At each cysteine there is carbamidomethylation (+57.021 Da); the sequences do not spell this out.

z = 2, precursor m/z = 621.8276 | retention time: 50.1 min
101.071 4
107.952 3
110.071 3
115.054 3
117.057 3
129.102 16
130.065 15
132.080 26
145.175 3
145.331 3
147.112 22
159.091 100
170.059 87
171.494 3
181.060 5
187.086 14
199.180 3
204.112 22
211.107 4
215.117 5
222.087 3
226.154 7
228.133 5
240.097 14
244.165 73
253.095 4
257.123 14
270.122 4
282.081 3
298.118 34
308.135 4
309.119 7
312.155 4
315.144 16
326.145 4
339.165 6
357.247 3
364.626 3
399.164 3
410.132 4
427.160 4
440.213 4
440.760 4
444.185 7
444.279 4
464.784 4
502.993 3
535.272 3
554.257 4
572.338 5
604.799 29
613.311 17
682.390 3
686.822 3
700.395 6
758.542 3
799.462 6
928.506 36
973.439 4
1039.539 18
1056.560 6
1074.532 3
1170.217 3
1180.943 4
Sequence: WQEVQQSIPK
Match confidence: confident
Modified residues: none
Molecular formula: C56H87N15O17
Monoisotopic mass: 1241.6404 Da
Intensity explained: 54%
Bond coverage: 9 of 9
Protein match: Alpha-actinin, sarcomeric (Bma-atn-1, A0A4E9FQY1)
Protein's organism: Brugia malayi
Fragment assignments: [(147.112, "y(1)"), (244.165, "y(2)"), (357.247, "y(3)"), (444.279, "y(4)"), (572.338, "y(5)"), (700.395, "y(6)"), (799.462, "y(7)"), (928.506, "y(8)"), (1056.560, "y(9)"), (315.144, "b(2)"), (444.185, "b(3)"), (129.102, "y(1)-H2O"), (226.154, "y(2)-H2O"), (682.390, "y(6)-H2O"), (1039.539, "y(9)-NH3"), (298.118, "b(2)-NH3"), (427.160, "b(3)-NH3"), (613.311, "p-NH3^2+"), (228.133, "internal-VQ"), (257.123, "internal-QQ"), (101.071, "immonium Q"), (159.091, "immonium W")]

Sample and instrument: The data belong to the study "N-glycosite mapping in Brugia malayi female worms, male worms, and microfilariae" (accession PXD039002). Sample: Brugia malayi. Conditions of this sample: material: whole worms; time: adult female; treatment: PNGase F deglycosylation in 18O water; extract: total tryptic peptides (no enrichment). Peptides were generated by digestion with trypsin. Data were collected with HCD fragmentation on Q Exactive.